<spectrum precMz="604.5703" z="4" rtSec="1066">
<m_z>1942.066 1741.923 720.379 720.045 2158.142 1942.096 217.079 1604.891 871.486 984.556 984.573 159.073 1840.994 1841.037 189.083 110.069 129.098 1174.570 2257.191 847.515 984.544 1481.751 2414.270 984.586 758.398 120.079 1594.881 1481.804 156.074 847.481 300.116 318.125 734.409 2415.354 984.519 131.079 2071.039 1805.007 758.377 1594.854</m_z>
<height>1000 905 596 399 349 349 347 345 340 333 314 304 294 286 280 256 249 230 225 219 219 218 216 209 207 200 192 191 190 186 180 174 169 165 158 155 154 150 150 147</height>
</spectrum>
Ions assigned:
y1: 156.074
y5: 734.409
y6: 847.481
y7: 984.556
y11: 1481.751
y12: 1594.854
y13: 1741.923
y13²⁺: 871.486
y14: 1840.994
y15: 1942.066
y16: 2071.039
y17: 2158.142
y17³⁺: 720.045
y18: 2257.191
b2: 159.073
b17-NH3²⁺: 984.519
a2: 131.079
internal-SE-CO: 189.083
internal-SE: 217.079
internal-SET-H2O: 300.116
internal-SET: 318.125
imm H: 110.069
imm F: 120.079
y17³⁺+i: 720.379
Assignment: TGVSETVFLPREDHLFRKFH, probability 0.99
Error: +1.1 ppm
Intensity explained: 67%
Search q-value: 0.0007
Source protein: HLA class II histocompatibility antigen, DR alpha chain (HLA-DRA, P01903)
Order not fixed by the main ion series: T1-G2, P10-D13, F16-F19

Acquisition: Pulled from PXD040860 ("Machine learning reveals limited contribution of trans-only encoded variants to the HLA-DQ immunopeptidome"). The origin of the sample is Homo sapiens. Sample conditions: run type: fraction series; strain: IHW09060; material: HLA-homozygous B lymphoblastoid cells; medium: RPMI with 15% fetal bovine serum and sodium pyruvate; extract: HLA-DQ-bound peptides (SPVL3 antibody affinity eluate); fraction: RP-HPLC fraction 22. Digestion enzyme: none used. Data acquired on TripleTOF 5600.